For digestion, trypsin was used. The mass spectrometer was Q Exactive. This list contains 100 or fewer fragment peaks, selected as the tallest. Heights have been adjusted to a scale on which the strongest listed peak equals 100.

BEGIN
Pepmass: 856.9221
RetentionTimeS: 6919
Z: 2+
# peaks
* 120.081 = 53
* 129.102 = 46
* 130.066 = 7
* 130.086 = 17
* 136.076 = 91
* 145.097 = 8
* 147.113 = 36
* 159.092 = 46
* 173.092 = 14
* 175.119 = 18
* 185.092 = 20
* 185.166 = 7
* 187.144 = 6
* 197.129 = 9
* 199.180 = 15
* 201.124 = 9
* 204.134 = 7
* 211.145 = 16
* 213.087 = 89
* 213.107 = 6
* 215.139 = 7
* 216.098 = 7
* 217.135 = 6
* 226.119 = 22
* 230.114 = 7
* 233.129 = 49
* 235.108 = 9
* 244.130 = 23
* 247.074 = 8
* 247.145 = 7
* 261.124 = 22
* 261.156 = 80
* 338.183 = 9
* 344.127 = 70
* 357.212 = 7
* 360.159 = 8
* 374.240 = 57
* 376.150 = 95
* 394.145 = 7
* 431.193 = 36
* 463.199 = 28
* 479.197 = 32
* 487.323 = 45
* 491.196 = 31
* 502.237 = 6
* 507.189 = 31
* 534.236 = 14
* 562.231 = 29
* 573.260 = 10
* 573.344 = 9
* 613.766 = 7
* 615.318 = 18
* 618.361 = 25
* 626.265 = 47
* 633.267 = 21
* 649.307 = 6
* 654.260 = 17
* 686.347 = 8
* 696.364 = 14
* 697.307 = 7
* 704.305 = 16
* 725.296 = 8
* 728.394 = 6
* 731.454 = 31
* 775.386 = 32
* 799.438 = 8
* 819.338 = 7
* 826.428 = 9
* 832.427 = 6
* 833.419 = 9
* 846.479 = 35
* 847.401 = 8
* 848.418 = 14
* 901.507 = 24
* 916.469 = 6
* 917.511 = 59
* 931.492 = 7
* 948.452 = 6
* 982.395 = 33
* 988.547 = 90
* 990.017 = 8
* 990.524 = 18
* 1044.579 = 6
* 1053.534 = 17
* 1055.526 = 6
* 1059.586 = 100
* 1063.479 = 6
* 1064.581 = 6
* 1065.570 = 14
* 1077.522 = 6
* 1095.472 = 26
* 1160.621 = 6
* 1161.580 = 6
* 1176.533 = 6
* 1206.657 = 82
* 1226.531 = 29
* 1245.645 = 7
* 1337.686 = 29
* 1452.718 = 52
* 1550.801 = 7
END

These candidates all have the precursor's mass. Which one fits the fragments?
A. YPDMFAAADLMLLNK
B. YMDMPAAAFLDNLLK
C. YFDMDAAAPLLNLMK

YPDMFAAADLMLLNK, labeled A. Matches among the b and y ions: 21 for A, 4 for B and 6 for C.

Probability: 99%
Interpreted peaks: {"147.113": "y1 +K", "261.156": "y2 +N", "374.240": "y3 +L", "487.323": "y4 +L", "618.361": "y5 +M", "731.454": "y6 +L", "846.479": "y7 +D", "917.511": "y8 +A", "988.547": "y9 +A", "1059.586": "y10 +A", "1206.657": "y11 +F", "1337.686": "y12 +M", "775.386": "y14 2+ +PD", "261.124": "b2 +YP", "376.150": "b3 +D", "507.189": "b4 +M", "654.260": "b5 +F", "725.296": "b6 +A", "982.395": "b9 +AAD", "1095.472": "b10 +L", "1226.531": "b11 +M", "129.102": "y1-H2O", "130.086": "y1-NH3", "244.130": "y2-NH3", "357.212": "y3-NH3", "233.129": "a2", "479.197": "a4", "626.265": "a5", "848.418": "precursor-NH3 2+", "185.092": "PD-CO internal", "213.087": "PD internal", "247.074": "DM internal", "344.127": "PDM internal", "360.159": "DLM internal", "394.145": "DMF internal", "431.193": "ADLM internal", "491.196": "PDMF internal", "562.231": "PDMFA internal", "633.267": "PDMFAA internal", "120.081": "F immonium", "136.076": "Y immonium"}